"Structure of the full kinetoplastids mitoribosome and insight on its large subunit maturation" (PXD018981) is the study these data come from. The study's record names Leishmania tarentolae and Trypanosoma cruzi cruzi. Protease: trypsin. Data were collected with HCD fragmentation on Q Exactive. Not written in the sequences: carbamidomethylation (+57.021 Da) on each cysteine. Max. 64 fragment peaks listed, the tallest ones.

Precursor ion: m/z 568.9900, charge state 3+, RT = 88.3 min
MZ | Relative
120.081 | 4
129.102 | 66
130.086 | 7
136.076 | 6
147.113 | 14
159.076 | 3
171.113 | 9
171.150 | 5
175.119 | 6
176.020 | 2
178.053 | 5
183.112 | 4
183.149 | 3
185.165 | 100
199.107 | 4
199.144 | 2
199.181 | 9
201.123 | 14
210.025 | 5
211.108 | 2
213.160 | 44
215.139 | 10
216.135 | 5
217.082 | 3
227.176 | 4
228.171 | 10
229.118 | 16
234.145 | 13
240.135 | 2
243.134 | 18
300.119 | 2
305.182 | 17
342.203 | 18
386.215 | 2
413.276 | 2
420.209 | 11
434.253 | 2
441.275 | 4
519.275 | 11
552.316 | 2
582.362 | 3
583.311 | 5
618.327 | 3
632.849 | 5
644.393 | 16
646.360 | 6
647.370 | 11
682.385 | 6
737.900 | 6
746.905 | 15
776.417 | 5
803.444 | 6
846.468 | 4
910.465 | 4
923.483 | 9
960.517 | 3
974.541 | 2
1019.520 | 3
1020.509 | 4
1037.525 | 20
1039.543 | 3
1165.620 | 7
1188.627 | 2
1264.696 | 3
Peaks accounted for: 147.11 y_1 +K; 234.15 y_2 +S; 305.18 y_3 +A; 420.21 y_4 +D; 519.28 y_5 +V; 647.37 y_6 +K; 776.42 y_7 +E; 923.48 y_8 +F; 1037.53 y_9 +N; 1165.62 y_10 +K; 583.31 y_10++; 1264.70 y_11 +V; 632.85 y_11++; 682.39 y_12++ +V; 746.91 y_13++ +E; 803.44 y_14++ +L; 213.16 b_2 +VL; 342.20 b_3 +E; 441.28 b_4 +V; 129.10 y_1-H2O; 130.09 y_1-NH3; 216.14 y_2-H2O; 1019.52 y_9-H2O; 1020.51 y_9-NH3; 737.90 y_13-H2O++; 185.17 a_2; 413.28 a_4; 159.08 int(AS); 171.15 int(VV-CO); 199.14 int(VV); 201.12 int(EV-CO); 211.11 int(EV-H2O); 215.14 int(LE-CO); 228.17 int(VK); 229.12 int(EV); 243.13 int(LE); 120.08 immonium F
First choice: VLEVVKNFEKVDASK (0.99)
Chemical formula: C77H129N19O24 | Monoisotopic mass: 1703.9458 Da | Error: +1.4 ppm | Backbone bonds with an ion: 14 of 14 | Observed mass: 1703.948 Da | Order taken from the database: none